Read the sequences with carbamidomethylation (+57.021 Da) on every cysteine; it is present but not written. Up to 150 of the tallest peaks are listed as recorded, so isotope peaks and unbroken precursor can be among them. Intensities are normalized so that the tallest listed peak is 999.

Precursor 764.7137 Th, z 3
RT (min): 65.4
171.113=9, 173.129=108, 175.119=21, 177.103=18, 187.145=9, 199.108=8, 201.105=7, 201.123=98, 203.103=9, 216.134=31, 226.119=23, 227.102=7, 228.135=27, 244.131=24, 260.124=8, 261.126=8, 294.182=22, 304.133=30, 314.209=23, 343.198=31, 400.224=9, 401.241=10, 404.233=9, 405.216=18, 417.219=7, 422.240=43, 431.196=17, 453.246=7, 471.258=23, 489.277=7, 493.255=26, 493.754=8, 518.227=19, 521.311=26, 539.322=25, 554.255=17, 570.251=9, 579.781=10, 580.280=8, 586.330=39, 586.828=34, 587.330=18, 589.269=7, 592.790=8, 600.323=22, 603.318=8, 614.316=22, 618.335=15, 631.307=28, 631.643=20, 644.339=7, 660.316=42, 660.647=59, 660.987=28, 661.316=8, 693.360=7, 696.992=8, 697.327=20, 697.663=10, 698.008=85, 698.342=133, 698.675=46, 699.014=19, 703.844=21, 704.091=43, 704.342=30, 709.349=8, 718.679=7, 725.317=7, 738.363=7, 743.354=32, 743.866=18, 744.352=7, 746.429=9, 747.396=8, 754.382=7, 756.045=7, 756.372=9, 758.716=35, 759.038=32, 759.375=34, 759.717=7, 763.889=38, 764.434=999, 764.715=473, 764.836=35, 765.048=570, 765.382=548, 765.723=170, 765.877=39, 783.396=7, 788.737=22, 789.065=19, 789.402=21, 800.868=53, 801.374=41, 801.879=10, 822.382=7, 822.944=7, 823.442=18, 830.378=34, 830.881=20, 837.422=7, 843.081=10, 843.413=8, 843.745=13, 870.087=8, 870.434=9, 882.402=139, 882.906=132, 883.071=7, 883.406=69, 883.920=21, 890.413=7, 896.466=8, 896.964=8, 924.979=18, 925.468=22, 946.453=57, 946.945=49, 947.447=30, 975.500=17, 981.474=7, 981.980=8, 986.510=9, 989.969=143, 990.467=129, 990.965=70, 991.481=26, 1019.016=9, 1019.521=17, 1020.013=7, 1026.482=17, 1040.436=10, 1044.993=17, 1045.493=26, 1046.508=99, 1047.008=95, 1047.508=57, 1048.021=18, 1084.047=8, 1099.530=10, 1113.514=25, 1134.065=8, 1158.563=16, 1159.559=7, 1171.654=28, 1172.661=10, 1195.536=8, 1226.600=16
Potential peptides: {"SILSKYDEELEGERPHSFR": "99%"}
Modified residues: none
Precursor error: +0.5 ppm
Protein match: U4/U6.U5 tri-snRNP-associated protein 1 (SART1, O43290)
Protein's organism: Homo sapiens
Observed mass: 2291.119 Da
Stretches of unproven order: S1-I2, L10-E11, G12-E13, R14-F18
Fragment assignments: 173.129 a2 | 175.119 y1 | 201.123 b2 | 314.209 b3 | 400.224 y6^2 | 401.241 b4 | 493.255 y8^2 | 493.754 y8^2 isotope | 614.316 y10^2 | 660.316 y16^3 | 660.647 y16^3 isotope | 660.987 y16^3 2nd isotope | 661.316 y16^3 3rd isotope | 698.008 y17^3 | 698.342 y17^3 isotope | 698.675 y17^3 2nd isotope | 699.014 y17^3 3rd isotope | 743.354 y12^2 | 758.716 prec-18^3 | 759.038 prec-17^3 | 759.375 prec-17^3 isotope | 764.715 prec^3 | 765.048 prec^3 isotope | 765.382 prec^3 2nd isotope | 765.723 prec^3 3rd isotope | 800.868 y13^2 | 801.374 y13^2 isotope | 801.879 y13^2 2nd isotope | 882.402 y14^2 | 882.906 y14^2 isotope | 883.406 y14^2 2nd isotope | 946.453 y15^2 | 989.969 y16^2 | 990.467 y16^2 isotope | 990.965 y16^2 2nd isotope | 1046.508 y17^2 | 1047.008 y17^2 isotope | 1047.508 y17^2 2nd isotope

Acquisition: Derived from Homo sapiens. Sample conditions: strain: U2OS; treatment: untreated; time: 0 h; extract: His10-SUMO-2 conjugate purification (denaturing). The digesting enzyme was trypsin. The peptide ions were fragmented by HCD.